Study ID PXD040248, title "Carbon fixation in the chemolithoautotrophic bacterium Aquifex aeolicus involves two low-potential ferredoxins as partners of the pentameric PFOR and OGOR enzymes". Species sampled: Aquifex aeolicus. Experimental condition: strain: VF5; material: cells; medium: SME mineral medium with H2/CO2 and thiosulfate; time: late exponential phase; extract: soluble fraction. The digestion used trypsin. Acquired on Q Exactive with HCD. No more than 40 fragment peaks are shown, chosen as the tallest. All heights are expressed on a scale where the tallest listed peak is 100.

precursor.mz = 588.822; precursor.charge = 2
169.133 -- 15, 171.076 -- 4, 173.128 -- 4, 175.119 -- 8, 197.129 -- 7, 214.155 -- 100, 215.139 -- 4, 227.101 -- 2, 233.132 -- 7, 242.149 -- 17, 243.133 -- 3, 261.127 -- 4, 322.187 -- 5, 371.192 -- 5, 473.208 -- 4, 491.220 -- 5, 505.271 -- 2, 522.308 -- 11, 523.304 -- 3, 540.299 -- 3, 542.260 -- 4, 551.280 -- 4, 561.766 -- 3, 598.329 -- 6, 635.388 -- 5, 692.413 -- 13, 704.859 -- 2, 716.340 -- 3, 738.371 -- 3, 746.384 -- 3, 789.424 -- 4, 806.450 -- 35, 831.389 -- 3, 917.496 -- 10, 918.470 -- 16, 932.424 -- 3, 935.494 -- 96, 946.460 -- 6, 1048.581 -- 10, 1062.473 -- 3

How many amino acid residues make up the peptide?
It has 10 residues.

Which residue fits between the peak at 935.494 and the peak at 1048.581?
Gap: 113.087 | Match: leucine or isoleucine (L/I) | Residue mass: 113.084

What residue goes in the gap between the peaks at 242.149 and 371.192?
The gap equals 129.043 and corresponds to glutamate (E), which has a residue mass of 129.043.

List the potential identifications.
#1 [+57.0215]-AIENGITVFR - fairly confident

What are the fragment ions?
y(1) at 175.119; y(2) at 322.187; y(4) at 522.308; y(5) at 635.388; y(6) at 692.413; y(7) at 806.450; y(8) at 935.494; y(9) at 1048.581; b(2) at 242.149; b(3) at 371.192; b(5) at 542.260; y(4)-NH3 at 505.271; y(7)-NH3 at 789.424; y(8)-NH3 at 918.470; b(7)-H2O at 738.371; a(2) at 214.155; internal IT-H2O at 197.129; internal IT at 215.139; internal IE at 243.133

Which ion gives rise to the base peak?
It is a(2) at m/z 214.155: the first 2 residues (AI), charge 1+, minus CO.

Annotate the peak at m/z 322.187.
At m/z 322.187 the ion is y(2), which denotes the last 2 residues (FR), charge 1+.

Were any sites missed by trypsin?
It has none.

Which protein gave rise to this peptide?
Pyruvate carboxylase subunit B (ENJ61_02655, A0A7C5L272), residues 125 to 134.